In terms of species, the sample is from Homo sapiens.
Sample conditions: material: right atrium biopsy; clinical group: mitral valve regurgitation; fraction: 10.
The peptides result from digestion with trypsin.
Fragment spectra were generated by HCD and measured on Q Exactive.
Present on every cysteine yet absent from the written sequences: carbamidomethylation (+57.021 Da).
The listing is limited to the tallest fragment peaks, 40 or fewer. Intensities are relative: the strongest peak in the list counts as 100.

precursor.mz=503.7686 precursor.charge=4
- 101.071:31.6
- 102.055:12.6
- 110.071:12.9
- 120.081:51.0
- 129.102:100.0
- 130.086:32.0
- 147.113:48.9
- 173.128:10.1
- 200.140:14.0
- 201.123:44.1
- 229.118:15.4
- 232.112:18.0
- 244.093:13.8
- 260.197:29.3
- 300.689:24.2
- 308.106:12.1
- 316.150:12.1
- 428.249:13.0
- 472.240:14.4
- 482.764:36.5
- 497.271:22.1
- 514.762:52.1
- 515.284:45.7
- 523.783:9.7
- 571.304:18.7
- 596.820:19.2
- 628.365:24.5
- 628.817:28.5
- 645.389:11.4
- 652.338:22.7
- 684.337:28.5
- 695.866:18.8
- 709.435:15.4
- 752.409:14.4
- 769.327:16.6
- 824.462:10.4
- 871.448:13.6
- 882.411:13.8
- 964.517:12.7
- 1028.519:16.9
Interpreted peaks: y1 +K (147.113), y2 +L (260.197), y6 (709.435), y7 +D (824.462), y9 +GM(+15.99) (1028.519), y9^2+ (514.762), y10^2+ +I (571.304), y11^2+ +D (628.817), b2 +AK (200.140), b4 +LD (428.249), b5 +S (515.284), b6 +L (628.365), b8 +QD (871.448), y1-18 (129.102), y1-17 (130.086), y9-64 (964.517), y9-64^2+ (482.764), y11-64^2+ (596.820), y12-17^2+ (684.337), b5-18 (497.271), int. SL-28 (173.128), int. SL (201.123), int. LD (229.118), int. QD (244.093), int. LDS (316.150), imm Q (101.071), imm H (110.071)
Call: AKLDSLQDIGM(+15.99)DHQALLK
Assignment confidence: 99%
Elemental formula: C86H146N24O29S
Explained intensity: 75%
Cleavages seen: 11 of 17
Species: Homo sapiens
Measured neutral mass: 2011.045 Da